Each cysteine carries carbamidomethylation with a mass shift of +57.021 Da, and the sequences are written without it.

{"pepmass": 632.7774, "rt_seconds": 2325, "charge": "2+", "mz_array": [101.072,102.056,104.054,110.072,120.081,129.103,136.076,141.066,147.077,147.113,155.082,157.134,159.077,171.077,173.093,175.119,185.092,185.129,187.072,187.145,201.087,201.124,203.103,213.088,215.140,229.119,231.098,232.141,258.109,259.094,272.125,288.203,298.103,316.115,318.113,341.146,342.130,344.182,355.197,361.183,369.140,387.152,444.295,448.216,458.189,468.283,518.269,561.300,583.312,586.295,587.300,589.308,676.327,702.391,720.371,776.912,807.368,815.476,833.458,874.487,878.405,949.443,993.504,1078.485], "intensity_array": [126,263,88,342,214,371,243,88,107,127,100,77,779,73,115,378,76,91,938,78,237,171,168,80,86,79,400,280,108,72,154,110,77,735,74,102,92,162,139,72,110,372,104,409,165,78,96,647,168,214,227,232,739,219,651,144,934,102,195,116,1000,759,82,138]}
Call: DAEAAMDISEGR
How sure: high, 99%
Modified residues: none
Formula: C49H81N15O22S
Monoisotopic mass: 1263.5401 Da
Explained intensity: 61%
Source protein: Ubiquitin carboxyl-terminal hydrolase 5 (USP5, P45974)
Organism: Homo sapiens
Precursor neutral mass: 1263.540 Da
What each peak is: y1 +R = 175.119, y2 +G = 232.141, y3 +E = 361.183, y4 +S = 448.216, y5 +I = 561.300, y6 +D = 676.327, y7 +M = 807.368, y8 +A = 878.405, y9 +A = 949.443, y10 +E = 1078.485, b2 +DA = 187.072, b3 +E = 316.115, b4 +A = 387.152, b5 +A = 458.189, b3-H2O = 298.103, b4-H2O = 369.140, a2 = 159.077, int AE-CO = 173.093, int AE = 201.087, int IS = 201.124, int DI = 229.119, int AEA = 272.125, int AMD = 318.113, immonium E = 102.056, immonium M = 104.054

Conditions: Origin (species): Homo sapiens. Conditions of this sample: material: kidney tissue; method: LC-MS/MS, Q Exactive HF. Fragmentation type: HCD.